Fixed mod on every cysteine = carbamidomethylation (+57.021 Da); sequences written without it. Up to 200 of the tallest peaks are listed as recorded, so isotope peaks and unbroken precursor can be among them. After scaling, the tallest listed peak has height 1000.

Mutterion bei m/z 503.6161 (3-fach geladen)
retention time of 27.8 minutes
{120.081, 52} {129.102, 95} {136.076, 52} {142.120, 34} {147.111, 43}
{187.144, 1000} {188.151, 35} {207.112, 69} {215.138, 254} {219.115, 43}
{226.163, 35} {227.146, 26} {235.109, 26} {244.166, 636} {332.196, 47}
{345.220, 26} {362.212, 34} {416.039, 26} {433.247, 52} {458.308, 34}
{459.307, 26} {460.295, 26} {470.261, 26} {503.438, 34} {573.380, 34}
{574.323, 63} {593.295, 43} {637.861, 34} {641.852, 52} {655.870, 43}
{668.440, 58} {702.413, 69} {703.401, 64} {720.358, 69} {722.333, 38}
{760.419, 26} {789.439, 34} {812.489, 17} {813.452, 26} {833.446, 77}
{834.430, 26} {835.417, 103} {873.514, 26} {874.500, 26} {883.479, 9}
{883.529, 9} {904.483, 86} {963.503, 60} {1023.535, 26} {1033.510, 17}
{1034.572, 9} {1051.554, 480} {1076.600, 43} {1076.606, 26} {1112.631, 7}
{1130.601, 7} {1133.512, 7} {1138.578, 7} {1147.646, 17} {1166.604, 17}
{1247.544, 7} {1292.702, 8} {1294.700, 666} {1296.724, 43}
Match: TIFAIKLESFDPK [near certain, 99%]
Formula: C72H113N15O20
Precursor mass error: -1.4 ppm
Matched intensity: 66%
Cleavages seen: 9 of 12
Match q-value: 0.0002
Precursor neutral mass: 1507.826 Da
Fragment ions: 120.081 (F immonium), 129.102 (y1-H2O), 147.111 (y1), 187.144 (a2), 207.112 (internal SF-CO), 215.138 (b2), 219.115 (internal FA), 235.109 (internal SF), 244.166 (y2), 332.196 (internal IFA), 362.212 (b3), 433.247 (b4), 460.295 (internal FAIK), 574.323 (y10++), 593.295 (y5), 722.333 (y6), 835.417 (y7), 963.503 (y8), 1076.600 (y9), 1130.601 (y10-NH3), 1147.646 (y10), 1294.700 (y11)

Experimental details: Experimental condition: organism: Schwanniomyces etchellsii; strain: CECT 11406; material: yeast cells. Digestion protease: trypsin. The mass spectrometer was TripleTOF 6600+.